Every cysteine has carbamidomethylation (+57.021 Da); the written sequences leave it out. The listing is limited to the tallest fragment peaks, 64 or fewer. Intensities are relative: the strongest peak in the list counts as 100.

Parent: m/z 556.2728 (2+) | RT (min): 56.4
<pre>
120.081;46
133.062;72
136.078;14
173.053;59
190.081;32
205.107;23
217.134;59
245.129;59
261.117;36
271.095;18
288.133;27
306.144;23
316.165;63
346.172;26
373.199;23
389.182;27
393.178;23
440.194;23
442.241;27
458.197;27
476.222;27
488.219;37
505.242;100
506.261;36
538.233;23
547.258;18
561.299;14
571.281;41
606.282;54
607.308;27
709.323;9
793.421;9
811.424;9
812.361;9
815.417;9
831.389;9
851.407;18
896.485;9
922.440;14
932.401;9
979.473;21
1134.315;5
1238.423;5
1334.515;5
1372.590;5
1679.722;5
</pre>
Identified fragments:
133.06 → y(1)+
190.08 → y(2)+
261.12 → y(3)+
505.24 → y(5)+
606.28 → y(6)+
506.26 → b(5)+
607.31 → b(6)+
979.47 → b(10)+
173.05 → y(2)-NH3+
488.22 → y(5)-NH3+
217.13 → int(PF-CO)
245.13 → int(PF)
288.13 → int(TGF-H2O)
306.14 → int(TGF)
316.17 → int(PFA)
393.18 → int(STGF)
120.08 → Imm-F
Match: ISTGFTPFAGN, 98%
Monoisotopic mass: 1110.5346 Da
Precursor mass error: -3.2 ppm
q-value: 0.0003
Specificity: one end was not made by the enzyme
Residues the ladder does not order: I1-F5, P7-F8

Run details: Recorded for this sample: organism: Physcomitrella patens. Enzymatic digestion was performed using trypsin. MS instrument: TripleTOF 5600.